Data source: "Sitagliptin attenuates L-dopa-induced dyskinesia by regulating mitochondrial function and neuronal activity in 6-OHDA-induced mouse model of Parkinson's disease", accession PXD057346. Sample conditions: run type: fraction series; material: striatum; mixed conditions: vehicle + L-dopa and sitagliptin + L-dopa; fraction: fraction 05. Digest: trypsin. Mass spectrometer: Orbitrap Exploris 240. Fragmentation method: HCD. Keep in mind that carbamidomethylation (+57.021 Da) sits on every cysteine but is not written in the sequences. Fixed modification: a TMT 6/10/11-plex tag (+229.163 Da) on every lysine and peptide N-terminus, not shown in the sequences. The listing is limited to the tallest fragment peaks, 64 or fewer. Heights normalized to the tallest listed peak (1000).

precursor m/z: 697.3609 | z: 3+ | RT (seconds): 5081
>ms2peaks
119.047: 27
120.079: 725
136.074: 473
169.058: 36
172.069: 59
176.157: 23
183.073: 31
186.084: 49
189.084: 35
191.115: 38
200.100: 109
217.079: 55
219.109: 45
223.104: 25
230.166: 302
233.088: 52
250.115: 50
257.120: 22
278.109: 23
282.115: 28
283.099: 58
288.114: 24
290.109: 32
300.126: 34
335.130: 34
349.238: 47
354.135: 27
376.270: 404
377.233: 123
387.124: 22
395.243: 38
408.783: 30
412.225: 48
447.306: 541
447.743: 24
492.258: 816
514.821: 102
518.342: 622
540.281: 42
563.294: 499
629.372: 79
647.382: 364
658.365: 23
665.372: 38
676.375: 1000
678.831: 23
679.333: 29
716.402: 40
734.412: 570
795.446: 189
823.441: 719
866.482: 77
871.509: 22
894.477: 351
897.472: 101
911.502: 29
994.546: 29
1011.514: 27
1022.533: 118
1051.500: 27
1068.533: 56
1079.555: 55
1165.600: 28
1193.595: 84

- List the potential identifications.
  FN[+0.9840]ALFAQGNYSEAAK - 99%

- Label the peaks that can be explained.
  - 676.375: b4
- 492.258: b2
- 120.079: imm. F
- 823.441: b5
- 518.342: y3
- 734.412: y5
- 447.306: y2
- 563.294: b3
- 136.074: imm. Y
- 376.270: y1
- 647.382: y4
- 894.477: b6
- 230.166: tag ion
- 795.446: a5
- 377.233: b1
- 1022.533: b7
- 200.100: internal AQ
- 897.472: y6
- 1193.595: b9
- 629.372: y4-H2O
- 866.482: a6
- 172.069: internal GN
- 1068.533: y8
- 1079.555: b8
- 217.079: internal SE
- 250.115: internal NY-CO
- 186.084: internal QG
- 349.238: a1
- 219.109: internal FA
- 716.402: y5-H2O
- 191.115: internal FA-CO
- 189.084: internal SE-CO
- 335.130: internal GNY
- 300.126: internal QGN
- 994.546: a7
- 1165.600: a9
- 1051.500: y8-NH3
- 1011.514: y7
- 288.114: internal SEA
- 278.109: internal NY
- 658.365: b4-H2O
- 257.120: internal AQG

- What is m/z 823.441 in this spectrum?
  The ion observed at m/z 823.441 is b5. It represents the first 5 residues (FNALF), charge 1+.